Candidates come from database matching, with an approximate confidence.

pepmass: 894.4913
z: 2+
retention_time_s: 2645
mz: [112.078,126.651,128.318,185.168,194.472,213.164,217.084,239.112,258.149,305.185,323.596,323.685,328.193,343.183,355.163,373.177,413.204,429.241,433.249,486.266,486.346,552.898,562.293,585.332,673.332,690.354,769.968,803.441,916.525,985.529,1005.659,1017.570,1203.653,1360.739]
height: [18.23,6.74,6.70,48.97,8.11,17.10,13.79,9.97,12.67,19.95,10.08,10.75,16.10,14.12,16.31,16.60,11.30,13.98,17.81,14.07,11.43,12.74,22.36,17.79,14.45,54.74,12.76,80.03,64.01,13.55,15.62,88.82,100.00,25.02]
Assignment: LLETKWTLLQEQKSA
P(correct): 90%
Runners-up: -
Mods: none; Elemental formula: C81H134N20O25; Calculated mass: 1786.9829 Da; Explained intensity: 55%; Backbone bonds with an ion: 8 of 14; Protein: Keratin, type II cytoskeletal 7 (KRT7, P08729); Protein positions: 118-132; Species: Homo sapiens; Precursor neutral mass: 1786.968 Da; Order not fixed by the main ion series: L1-K5, K13-A15
Fragment ions: 305.185 (y3); 433.249 (y4); 562.293 (y5); 673.332 (y6-NH3); 690.354 (y6); 803.441 (y7); 916.525 (y8); 1017.570 (y9); 1203.653 (y10)

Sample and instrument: Sample organism: Homo sapiens. Fragmentation method: HCD.